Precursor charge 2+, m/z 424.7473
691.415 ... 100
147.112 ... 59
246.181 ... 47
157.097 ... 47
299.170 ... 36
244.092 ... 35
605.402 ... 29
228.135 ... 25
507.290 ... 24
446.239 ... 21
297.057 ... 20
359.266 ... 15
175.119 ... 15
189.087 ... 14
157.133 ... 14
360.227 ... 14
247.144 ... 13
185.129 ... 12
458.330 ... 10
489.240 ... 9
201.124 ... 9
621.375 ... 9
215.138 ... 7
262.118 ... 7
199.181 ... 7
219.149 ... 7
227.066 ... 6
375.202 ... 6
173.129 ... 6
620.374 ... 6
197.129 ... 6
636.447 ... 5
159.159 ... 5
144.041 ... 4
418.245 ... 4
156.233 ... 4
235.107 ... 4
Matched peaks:
ion	m/z
y1	147.11
b2-17	227.07
b2	244.09
y2	246.18
y3	359.27
internal FVI	360.23
internal QFV	375.20
y4	458.33
y5	605.40
Best hit: DQFVIVK
Posterior probability: 98%
Formula: C40H65N9O11
Explained intensity: 33%
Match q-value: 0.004
Protein: Ubiquitin carboxyl-terminal hydrolase 47 (CELE_T05H10.1, Q22240)
Position in protein: 1023-1029
Organism: Caenorhabditis elegans
Precursor neutral mass: 847.480 Da
Order taken from the database: D1-Q2

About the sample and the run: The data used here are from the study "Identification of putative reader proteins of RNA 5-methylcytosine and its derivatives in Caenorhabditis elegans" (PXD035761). Sample from Caenorhabditis elegans. Sample conditions: material: whole worm lysate, RNA bait pulldown; time: gravid adult; medium: NGM plates with E. coli HB101. The protease used was trypsin. Acquisition was done on Q Exactive. Where isotope peaks gave a fragment's charge, it was converted to its singly charged m/z.